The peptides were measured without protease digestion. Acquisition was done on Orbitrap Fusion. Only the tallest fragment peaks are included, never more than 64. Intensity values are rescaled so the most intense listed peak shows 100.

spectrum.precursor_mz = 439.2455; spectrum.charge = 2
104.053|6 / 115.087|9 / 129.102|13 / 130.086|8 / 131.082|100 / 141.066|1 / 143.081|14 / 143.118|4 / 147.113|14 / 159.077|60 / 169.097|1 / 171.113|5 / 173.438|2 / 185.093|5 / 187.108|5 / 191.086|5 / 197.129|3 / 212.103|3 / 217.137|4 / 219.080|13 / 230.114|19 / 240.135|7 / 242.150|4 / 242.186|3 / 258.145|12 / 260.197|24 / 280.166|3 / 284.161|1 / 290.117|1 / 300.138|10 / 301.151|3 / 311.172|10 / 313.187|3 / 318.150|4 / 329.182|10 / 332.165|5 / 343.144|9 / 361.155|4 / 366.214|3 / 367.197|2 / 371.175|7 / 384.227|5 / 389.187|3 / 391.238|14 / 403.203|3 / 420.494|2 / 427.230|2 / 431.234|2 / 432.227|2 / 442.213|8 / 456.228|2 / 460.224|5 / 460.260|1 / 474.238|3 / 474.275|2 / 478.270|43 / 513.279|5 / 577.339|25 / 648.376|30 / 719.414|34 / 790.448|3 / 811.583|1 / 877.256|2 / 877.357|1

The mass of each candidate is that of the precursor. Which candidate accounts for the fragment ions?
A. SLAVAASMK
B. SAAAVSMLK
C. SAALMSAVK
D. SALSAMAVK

(B)
b and y ions with a match: 2 for A, 11 for B, 7 for C and 4 for D.

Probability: 0.99
Fragment matches: [(131.082, "a2"), (159.077, "b2"), (478.270, "y4"), (719.414, "y7"), (648.376, "y6"), (577.339, "y5"), (260.197, "y2"), (230.114, "b3"), (147.113, "y1"), (391.238, "y3"), (143.081, "AA internal"), (129.102, "y1-H2O"), (219.080, "SM internal"), (258.145, "AVS internal"), (329.182, "AAVS internal"), (300.138, "VSM-H2O internal"), (115.087, "AA-CO internal"), (130.086, "y1-NH3"), (240.135, "AVS-H2O internal"), (104.053, "M immonium"), (191.086, "SM-CO internal"), (187.108, "VS internal"), (332.165, "SML internal"), (171.113, "AV internal"), (242.150, "AAV internal"), (318.150, "VSM internal"), (143.118, "AV-CO internal"), (280.166, "y5-H2O++"), (389.187, "AVSM internal"), (212.103, "b3-H2O"), (313.187, "AAAV internal"), (790.448, "y8"), (242.186, "y2-H2O"), (301.151, "b4"), (431.234, "VSML internal"), (141.066, "b2-H2O"), (460.260, "y4-H2O"), (169.097, "VS-H2O internal")]